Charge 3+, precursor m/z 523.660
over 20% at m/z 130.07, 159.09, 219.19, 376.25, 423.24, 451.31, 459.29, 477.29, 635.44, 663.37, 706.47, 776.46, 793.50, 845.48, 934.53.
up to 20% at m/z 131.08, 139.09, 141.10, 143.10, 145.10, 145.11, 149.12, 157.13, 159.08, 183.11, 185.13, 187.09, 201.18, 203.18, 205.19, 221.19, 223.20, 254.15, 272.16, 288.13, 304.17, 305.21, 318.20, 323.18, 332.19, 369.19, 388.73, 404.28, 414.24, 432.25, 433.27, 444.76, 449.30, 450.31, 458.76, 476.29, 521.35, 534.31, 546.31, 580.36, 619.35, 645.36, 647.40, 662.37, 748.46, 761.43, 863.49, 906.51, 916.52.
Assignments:
* 663.37 = b3
* 451.31 = y1
* 477.29 = b2
* 845.48 = b5-H2O
* 159.09 = W immonium
* 635.44 = y3
* 934.53 = b6
* 376.25 = b1
* 793.50 = y5
* 776.46 = b4
* 459.29 = b2-H2O
* 706.47 = y4
* 916.52 = b6-H2O
* 863.49 = b5
* 645.36 = b3-H2O
* 157.13 = internal AL-CO
* 305.21 = intact tag
* 185.13 = internal AL
* 288.13 = internal TW
* 272.16 = internal LSA
* 159.08 = internal SA
* 254.15 = internal LSA-H2O
* 748.46 = a4
* 131.08 = internal SA-CO
* 449.30 = a2
Interpretation: (itraq8)-ATWLSALAK(itraq8) [high, 99%]
Mods: an iTRAQ 8-plex tag on the N-terminus and an iTRAQ 8-plex tag on K9; Monoisotopic mass: 1567.9547 Da; Bond coverage: 7 of 8; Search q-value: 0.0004; From protein: Aconitate hydratase B (PHATRDRAFT_26290, B7FUR4); Location: 169-177; Taxon: Phaeodactylum tricornutum; Neutral mass: 1567.958 Da

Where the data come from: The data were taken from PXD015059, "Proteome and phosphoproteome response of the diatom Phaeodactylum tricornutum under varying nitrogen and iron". The analysed material came from Phaeodactylum tricornutum. The sample: material: cells. For digestion, trypsin was used. Analysis was carried out on LTQ Orbitrap Velos.